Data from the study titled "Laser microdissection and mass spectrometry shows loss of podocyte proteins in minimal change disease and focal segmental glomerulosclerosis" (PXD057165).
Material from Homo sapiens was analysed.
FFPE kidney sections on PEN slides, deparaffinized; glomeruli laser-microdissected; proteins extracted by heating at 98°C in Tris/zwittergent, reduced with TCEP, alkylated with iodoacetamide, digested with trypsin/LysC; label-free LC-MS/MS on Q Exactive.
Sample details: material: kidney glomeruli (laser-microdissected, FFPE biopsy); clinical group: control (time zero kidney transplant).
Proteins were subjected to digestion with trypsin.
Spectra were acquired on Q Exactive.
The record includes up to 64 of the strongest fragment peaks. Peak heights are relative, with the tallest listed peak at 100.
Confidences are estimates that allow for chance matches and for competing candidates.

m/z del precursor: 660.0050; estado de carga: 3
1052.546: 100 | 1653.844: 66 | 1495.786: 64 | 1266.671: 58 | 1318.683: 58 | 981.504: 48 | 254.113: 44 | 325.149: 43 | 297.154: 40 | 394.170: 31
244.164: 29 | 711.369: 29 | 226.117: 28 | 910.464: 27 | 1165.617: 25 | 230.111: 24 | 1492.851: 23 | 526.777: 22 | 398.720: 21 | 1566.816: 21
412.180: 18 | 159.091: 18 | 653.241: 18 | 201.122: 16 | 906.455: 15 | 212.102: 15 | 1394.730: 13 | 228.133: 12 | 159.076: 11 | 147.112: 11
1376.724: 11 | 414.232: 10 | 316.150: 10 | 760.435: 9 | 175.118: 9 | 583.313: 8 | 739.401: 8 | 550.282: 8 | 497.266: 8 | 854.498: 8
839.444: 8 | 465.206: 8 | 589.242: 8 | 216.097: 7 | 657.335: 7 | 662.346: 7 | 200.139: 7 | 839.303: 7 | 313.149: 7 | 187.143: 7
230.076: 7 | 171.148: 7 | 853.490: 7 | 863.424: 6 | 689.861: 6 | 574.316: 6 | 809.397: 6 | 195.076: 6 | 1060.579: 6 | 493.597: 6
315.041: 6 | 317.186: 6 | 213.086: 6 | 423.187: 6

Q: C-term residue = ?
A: Residue: lysine (K).

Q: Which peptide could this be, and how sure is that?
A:
#1 [Gln->pyro-Glu]-QAAASATQTIAAAQHAASTPK (confidence 99%)

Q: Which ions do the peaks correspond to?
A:
  147.112 y1
  159.076 AS internal
  212.102 TQ-H2O internal
  226.117 a3
  230.111 TQ internal
  244.164 y2
  254.113 b3
  297.154 a4
  325.149 b4
  394.170 b5-H2O
  412.180 b5
  414.232 y4-H2O
  465.206 b6-H2O
  526.777 y11²⁺
  574.316 y6
  583.313 y12²⁺
  711.369 y7
  910.464 y9
  981.504 y10
  1052.546 y11
  1165.617 y12
  1266.671 y13
  1376.724 y14-H2O
  1394.730 y14
  1495.786 y15
  1566.816 y16
  1653.844 y17

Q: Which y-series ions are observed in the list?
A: y1, y2, y6, y7, y9, y10, y11, y12, y13, y14, y15, y16 and y17.

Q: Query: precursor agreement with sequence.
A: With a calculated m/z of 660.0045, the error comes to +0.8 ppm.

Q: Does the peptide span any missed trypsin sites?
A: The peptide contains none.

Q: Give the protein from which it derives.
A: Talin-1 (TLN1, Q9Y490), residues 923 to 943.